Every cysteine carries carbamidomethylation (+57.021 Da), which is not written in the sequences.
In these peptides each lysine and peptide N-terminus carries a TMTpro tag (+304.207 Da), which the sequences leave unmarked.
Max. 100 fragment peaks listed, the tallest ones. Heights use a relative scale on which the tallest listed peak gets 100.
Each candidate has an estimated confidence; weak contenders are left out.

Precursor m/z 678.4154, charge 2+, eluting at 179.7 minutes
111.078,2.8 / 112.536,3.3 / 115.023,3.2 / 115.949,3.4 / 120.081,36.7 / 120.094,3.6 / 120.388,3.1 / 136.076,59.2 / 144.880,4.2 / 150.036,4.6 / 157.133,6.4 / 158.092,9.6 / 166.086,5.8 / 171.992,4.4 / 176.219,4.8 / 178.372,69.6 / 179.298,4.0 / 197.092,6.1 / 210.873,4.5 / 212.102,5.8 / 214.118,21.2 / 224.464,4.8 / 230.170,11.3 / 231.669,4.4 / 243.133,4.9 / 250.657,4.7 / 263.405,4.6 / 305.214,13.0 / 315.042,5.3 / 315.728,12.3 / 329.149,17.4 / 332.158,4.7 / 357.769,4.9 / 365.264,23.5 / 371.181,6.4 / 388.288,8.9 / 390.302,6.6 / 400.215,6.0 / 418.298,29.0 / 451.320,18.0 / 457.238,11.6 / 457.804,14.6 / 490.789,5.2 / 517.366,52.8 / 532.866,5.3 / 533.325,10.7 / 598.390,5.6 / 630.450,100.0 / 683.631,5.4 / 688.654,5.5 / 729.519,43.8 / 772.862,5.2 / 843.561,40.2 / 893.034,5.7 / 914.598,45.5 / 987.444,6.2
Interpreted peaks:
y1 +F: 166.086
y2 +Y: 329.149
b1 +L: 418.298
b2 +V: 517.366
b3 +L: 630.450
b4 +V: 729.519
b5 +N: 843.561
b6 +A: 914.598
a1: 390.302
int(VN): 214.118
immonium F: 120.081
immonium Y: 136.076
cleaved tag: 305.214
Top candidate: LVLVNAIYF [0.98]
Modified residues: only the fixed ones | Cleavages seen: 8 of 8 | Peptide ends: one end was not made by the enzyme | Residues whose order the peaks leave open: none

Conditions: The sample was prepared from Mus musculus. The sample: material: pancreas tissue; extract: phosphopeptide enrichment (Fe-NTA). Enzyme: trypsin. Spectra were recorded on Orbitrap Fusion Lumos using HCD fragmentation.